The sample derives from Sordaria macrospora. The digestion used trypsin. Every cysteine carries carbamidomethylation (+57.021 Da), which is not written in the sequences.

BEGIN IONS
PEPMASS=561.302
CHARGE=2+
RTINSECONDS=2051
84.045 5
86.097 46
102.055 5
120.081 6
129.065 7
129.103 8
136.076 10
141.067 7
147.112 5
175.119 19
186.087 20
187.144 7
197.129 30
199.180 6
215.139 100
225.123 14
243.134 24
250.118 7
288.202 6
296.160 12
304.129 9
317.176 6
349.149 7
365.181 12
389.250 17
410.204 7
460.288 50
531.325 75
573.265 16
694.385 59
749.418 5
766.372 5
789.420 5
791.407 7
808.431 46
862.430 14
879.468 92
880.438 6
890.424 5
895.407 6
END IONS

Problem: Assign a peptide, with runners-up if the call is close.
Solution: EIANYAATIR (firm)

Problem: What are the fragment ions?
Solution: 84.045 [imm E-H2O], 86.097 [imm L/I], 102.055 [a1], 136.076 [imm Y], 175.119 [y1], 186.087 [int AN], 215.139 [a2], 225.123 [b2-H2O], 243.134 [b2], 288.202 [y2], 296.160 [b3-H2O], 349.149 [int ANY], 389.250 [y3], 410.204 [b4-H2O], 460.288 [y4], 531.325 [y5], 573.265 [b5-H2O], 694.385 [y6], 791.407 [y7-NH3], 808.431 [y7], 879.468 [y8]

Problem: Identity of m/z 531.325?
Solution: At m/z 531.325: y5, corresponding to the last 5 residues (AATIR), charge 1+.